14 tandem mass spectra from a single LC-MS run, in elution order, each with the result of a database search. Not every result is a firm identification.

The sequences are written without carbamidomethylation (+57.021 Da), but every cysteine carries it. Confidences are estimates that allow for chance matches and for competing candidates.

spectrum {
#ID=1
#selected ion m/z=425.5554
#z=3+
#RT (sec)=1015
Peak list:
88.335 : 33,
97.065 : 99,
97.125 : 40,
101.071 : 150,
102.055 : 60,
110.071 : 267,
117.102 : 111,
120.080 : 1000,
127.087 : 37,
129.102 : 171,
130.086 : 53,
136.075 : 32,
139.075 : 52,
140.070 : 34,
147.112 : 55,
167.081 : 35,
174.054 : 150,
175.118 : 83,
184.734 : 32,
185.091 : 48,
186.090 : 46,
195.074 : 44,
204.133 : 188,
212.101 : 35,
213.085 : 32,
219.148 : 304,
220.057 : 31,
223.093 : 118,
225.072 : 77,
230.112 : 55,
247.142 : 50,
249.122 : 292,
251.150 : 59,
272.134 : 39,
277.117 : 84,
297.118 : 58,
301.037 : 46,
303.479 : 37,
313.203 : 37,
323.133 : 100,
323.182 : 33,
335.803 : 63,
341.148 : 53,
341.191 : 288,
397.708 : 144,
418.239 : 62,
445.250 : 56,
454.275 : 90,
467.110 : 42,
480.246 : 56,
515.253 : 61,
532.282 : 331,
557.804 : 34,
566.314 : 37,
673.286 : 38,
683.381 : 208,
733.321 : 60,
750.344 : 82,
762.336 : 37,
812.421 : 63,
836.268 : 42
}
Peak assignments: nothing assigned
Candidate sequences: unidentified

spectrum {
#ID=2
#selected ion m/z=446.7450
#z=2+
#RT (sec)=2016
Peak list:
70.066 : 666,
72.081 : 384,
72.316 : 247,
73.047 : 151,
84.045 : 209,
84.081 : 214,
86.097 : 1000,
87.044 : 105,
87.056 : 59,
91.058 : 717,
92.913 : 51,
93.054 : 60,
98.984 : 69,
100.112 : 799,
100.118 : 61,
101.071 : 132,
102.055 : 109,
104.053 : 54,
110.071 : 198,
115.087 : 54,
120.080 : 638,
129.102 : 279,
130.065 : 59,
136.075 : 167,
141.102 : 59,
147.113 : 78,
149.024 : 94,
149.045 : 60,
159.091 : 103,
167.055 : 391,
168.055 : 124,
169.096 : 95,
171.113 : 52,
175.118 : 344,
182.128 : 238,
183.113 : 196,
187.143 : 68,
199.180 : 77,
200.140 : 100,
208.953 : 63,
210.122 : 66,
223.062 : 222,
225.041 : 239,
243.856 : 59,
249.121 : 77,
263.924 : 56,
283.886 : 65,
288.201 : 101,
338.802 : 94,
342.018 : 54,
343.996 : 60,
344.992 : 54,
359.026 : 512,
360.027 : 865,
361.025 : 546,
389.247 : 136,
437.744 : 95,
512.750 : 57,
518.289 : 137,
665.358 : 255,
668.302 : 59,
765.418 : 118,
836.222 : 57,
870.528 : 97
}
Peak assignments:
y1 175.118
y2 288.201
y3 389.247
y4 518.289
y5 665.358
b2-H2O 210.122
a1 101.071
a2 200.140
parent-H2O 2+ 437.744
immonium V 72.081
immonium E-H2O 84.045
immonium L/I 86.097
immonium E 102.055
immonium F 120.080
Candidate sequences:
1) QVFETLR [high, 90%]

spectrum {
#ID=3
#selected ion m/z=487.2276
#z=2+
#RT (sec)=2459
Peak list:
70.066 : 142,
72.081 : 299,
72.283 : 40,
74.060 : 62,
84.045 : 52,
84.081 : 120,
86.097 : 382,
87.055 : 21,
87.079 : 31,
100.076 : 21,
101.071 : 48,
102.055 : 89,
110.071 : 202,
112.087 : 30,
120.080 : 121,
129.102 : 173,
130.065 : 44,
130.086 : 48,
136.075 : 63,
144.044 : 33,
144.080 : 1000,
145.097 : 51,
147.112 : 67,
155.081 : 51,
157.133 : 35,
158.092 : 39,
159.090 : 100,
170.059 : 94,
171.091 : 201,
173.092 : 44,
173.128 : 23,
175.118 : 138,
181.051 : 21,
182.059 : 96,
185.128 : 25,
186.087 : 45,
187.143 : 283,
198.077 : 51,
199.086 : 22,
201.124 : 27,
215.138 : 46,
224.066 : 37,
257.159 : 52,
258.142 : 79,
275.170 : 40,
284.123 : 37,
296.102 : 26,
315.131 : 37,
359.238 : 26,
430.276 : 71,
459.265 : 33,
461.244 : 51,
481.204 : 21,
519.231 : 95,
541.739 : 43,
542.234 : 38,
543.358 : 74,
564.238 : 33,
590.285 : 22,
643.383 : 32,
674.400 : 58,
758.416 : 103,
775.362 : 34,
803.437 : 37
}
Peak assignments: nothing assigned
Candidate sequences: unassigned

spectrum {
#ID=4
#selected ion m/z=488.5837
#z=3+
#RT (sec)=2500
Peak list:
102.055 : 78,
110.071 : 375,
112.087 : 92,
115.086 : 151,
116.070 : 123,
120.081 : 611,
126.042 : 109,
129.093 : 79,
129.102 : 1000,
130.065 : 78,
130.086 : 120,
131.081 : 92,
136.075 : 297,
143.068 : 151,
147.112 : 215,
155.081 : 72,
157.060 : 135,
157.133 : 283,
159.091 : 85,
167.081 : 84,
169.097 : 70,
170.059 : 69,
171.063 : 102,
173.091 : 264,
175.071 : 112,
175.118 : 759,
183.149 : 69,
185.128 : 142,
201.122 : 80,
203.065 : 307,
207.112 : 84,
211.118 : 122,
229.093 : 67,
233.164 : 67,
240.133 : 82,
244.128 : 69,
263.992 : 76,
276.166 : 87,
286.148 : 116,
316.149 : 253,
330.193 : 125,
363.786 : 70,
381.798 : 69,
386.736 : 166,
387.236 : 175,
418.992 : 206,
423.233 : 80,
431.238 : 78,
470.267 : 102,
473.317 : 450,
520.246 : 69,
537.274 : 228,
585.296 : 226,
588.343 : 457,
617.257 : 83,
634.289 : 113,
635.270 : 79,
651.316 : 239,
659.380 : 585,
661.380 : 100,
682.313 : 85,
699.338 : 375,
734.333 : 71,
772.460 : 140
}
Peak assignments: nothing assigned
Candidate sequences: no peptide assigned

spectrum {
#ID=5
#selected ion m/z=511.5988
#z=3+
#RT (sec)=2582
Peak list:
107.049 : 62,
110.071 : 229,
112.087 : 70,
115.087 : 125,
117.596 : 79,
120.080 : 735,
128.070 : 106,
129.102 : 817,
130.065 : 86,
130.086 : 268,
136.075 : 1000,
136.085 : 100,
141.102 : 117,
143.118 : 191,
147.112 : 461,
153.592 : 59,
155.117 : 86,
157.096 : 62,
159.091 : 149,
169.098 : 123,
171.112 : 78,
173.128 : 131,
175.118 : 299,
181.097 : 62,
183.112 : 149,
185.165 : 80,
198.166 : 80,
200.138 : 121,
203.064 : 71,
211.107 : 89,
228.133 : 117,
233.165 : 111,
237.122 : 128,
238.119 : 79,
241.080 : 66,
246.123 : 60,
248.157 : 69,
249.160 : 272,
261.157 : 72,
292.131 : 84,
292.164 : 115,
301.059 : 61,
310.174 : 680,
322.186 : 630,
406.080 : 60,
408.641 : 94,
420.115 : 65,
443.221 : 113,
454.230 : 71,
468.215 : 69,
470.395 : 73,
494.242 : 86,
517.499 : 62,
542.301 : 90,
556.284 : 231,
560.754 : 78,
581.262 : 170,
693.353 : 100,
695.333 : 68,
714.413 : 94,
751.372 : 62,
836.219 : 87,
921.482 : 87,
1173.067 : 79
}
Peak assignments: nothing assigned
Candidate sequences: not identified

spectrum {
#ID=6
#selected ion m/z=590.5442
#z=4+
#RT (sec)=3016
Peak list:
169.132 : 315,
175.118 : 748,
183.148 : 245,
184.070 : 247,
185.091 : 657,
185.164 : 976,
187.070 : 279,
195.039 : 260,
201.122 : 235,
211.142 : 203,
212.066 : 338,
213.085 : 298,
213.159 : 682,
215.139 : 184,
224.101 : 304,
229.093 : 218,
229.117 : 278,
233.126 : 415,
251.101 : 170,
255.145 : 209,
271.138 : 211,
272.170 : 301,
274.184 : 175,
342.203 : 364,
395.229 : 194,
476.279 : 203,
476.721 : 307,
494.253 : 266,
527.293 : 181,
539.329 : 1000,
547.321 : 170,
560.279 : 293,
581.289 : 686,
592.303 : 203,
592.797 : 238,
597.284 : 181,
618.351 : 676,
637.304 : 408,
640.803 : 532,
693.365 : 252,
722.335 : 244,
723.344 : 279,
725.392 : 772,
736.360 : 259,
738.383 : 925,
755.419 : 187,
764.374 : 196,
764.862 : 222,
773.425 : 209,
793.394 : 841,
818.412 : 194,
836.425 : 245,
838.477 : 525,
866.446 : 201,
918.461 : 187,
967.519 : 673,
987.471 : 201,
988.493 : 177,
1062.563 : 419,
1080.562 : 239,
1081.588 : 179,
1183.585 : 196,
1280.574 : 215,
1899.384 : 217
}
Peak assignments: nothing assigned
Candidate sequences: none found

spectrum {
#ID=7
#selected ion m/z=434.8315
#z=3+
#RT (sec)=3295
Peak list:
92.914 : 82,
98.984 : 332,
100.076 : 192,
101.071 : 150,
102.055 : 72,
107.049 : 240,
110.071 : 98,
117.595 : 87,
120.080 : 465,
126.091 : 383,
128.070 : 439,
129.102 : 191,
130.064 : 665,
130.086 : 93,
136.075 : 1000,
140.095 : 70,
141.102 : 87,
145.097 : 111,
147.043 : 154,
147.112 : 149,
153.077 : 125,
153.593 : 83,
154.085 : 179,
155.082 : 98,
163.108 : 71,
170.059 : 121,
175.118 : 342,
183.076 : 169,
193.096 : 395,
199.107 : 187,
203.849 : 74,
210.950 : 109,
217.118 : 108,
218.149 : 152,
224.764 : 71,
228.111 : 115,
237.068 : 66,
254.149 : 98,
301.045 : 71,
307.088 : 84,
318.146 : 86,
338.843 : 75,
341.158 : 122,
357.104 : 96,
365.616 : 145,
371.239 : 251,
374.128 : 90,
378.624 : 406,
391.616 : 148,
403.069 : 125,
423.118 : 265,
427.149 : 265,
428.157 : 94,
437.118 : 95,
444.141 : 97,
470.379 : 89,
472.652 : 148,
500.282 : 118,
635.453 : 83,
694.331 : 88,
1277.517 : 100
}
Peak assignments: nothing assigned
Candidate sequences: no confident match

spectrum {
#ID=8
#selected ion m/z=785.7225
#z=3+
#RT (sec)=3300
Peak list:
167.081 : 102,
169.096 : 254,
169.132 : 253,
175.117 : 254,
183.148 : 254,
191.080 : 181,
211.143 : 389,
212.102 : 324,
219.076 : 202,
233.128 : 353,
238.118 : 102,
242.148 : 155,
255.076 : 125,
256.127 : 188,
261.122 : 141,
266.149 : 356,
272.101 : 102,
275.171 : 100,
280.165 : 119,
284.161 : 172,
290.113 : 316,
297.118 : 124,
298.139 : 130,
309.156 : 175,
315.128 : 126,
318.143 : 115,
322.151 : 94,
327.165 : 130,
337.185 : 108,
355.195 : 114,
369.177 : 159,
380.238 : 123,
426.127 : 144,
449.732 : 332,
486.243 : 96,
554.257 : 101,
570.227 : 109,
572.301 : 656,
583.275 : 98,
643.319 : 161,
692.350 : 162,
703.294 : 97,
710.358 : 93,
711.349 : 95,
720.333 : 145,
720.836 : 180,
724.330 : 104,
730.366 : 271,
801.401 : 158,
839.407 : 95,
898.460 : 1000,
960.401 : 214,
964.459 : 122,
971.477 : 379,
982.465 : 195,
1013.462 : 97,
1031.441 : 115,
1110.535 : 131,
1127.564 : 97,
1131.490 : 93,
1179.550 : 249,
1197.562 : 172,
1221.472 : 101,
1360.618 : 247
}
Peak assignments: nothing assigned
Candidate sequences: unassigned

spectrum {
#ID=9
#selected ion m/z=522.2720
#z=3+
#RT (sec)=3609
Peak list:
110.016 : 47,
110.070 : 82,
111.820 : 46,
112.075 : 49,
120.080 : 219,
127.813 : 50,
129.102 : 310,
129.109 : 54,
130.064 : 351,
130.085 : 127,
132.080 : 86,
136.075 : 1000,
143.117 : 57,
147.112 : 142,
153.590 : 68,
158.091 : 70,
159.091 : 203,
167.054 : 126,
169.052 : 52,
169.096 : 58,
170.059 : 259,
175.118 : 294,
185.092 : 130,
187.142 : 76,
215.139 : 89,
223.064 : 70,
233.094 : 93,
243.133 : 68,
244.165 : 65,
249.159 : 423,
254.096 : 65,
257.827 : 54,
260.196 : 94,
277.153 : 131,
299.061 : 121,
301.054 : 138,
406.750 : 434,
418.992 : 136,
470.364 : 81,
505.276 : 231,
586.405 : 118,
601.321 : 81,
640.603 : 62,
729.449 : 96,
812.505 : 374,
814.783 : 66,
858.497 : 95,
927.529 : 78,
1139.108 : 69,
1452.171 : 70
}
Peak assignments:
y1 175.118
y5 586.405
y7 812.505
y7 2+ 406.750
y8 927.529
b2 277.153
y1-NH3 158.091
a2 249.159
immonium Y 136.075
Candidate sequences:
1) YLEMTDPEGLKLR [moderate, 75%]
2) another sequence or form [very low, 25%]

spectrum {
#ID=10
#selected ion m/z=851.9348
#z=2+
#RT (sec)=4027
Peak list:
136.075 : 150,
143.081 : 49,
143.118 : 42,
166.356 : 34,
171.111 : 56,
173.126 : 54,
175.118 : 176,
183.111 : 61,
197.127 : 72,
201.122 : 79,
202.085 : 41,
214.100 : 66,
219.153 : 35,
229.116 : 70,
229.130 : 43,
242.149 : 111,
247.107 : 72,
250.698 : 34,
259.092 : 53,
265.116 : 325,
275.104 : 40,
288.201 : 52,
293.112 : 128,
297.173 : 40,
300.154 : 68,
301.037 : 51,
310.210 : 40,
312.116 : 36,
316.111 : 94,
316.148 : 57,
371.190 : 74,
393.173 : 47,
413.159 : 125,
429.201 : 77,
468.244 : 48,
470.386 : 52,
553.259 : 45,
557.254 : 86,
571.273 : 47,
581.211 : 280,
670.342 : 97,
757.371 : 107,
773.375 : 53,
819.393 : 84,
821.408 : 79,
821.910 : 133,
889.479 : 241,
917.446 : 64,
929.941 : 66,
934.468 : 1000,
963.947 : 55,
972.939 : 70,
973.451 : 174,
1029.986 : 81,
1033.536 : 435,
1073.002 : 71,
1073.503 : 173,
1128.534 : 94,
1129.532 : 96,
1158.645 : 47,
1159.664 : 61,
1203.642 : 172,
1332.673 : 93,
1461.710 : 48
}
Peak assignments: nothing assigned
Candidate sequences: not identified

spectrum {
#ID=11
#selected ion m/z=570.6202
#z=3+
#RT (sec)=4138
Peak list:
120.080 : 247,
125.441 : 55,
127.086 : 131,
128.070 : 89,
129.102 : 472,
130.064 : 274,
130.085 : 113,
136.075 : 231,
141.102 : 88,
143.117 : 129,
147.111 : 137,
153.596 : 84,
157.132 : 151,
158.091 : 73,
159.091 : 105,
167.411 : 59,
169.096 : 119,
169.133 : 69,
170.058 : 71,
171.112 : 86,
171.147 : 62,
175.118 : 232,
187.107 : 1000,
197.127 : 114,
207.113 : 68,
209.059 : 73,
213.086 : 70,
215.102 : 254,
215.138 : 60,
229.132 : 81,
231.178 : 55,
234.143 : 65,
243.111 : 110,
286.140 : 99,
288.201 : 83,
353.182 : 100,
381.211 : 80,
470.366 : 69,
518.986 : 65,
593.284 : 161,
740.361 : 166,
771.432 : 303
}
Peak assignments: nothing assigned
Candidate sequences: unidentified

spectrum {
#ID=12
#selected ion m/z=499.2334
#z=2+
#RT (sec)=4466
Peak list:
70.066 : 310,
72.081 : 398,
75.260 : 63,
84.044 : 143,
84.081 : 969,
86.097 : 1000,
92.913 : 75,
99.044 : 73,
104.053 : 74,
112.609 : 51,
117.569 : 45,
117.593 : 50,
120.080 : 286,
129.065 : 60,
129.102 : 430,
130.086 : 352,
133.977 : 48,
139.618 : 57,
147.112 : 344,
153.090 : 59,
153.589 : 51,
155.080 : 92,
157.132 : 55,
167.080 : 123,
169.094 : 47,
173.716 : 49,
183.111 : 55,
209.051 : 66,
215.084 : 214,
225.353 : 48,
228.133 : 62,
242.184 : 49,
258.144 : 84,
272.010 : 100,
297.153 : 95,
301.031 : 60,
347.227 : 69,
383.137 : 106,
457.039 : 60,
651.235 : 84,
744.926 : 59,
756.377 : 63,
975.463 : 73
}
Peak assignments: nothing assigned
Candidate sequences: not identified

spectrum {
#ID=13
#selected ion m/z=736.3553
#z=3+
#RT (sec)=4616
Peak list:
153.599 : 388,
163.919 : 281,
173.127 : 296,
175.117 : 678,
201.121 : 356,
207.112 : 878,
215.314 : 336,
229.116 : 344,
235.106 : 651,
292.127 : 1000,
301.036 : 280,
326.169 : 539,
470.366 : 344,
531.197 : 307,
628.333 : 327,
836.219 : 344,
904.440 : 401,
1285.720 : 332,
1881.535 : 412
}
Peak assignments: nothing assigned
Candidate sequences: unassigned

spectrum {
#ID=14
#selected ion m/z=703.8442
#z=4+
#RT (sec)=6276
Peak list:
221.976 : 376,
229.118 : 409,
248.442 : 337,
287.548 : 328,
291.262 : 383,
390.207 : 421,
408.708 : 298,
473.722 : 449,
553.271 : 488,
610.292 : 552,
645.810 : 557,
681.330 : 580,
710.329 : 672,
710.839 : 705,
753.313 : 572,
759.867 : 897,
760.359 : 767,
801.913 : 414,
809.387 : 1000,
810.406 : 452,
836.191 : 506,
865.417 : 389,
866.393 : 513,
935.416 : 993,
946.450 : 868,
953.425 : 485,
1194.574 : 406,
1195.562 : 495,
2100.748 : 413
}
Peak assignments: nothing assigned
Candidate sequences: unidentified
Some peaks fit a peptide that may have been co-isolated: TLNHGDDISLQVVEATTAHQQYGTGR [z=4] - y4 390.207, y5 553.271, y6 681.330, b7 753.313, y7 809.387, y8 946.450, b11 1194.574

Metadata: The analysed material came from Nitrospira moscoviensis. Sample details: run type: fraction series; strain: M-1; genome: NZ_CP011801.1; material: cells; medium: NOB mineral salts medium with nitrite; setting: membrane bioreactor, steady state; extract: soluble protein fraction, high pH reversed-phase fractionated; fraction: high pH fraction 4. Protein digestion was performed with trypsin. Instrument used: Q Exactive.